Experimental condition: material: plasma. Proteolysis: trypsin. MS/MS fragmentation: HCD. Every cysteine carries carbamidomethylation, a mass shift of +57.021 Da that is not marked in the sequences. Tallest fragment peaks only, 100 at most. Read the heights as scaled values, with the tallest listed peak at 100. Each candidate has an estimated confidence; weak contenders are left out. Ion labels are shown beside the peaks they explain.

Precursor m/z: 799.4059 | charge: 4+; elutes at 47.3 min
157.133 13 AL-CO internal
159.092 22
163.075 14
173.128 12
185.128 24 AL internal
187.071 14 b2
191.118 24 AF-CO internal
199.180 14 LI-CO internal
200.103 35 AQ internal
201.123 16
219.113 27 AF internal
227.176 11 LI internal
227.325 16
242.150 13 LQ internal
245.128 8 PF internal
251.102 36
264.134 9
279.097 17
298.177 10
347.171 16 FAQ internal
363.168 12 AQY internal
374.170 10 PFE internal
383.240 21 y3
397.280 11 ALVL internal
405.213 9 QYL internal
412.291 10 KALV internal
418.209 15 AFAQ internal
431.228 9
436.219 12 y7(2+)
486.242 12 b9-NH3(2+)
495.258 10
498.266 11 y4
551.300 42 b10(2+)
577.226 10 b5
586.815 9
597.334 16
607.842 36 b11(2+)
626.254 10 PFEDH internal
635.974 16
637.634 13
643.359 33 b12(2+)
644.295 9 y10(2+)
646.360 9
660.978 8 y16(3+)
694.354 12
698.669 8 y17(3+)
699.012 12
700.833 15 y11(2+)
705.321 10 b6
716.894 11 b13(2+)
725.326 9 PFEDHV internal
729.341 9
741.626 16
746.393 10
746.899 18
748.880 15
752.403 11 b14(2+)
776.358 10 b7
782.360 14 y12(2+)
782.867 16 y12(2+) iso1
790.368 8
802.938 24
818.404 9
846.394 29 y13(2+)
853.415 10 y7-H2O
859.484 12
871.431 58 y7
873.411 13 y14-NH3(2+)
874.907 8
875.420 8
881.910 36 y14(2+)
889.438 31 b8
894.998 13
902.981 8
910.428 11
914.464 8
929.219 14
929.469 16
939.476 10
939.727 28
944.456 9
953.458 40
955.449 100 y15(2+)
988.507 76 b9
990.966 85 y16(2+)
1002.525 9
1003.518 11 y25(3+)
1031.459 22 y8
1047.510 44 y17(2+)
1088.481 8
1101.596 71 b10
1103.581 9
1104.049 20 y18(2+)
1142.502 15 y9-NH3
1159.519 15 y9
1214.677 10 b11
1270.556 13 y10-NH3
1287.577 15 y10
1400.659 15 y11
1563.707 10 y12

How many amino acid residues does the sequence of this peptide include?
27 residues.

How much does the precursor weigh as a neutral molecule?
In daltons, 3193.594, from (m/z − 1.00728) × 4.

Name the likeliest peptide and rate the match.
GEENFKALVLIAFAQYLQQCPFEDHVK
How sure: confident, 99%
Runners-up: none close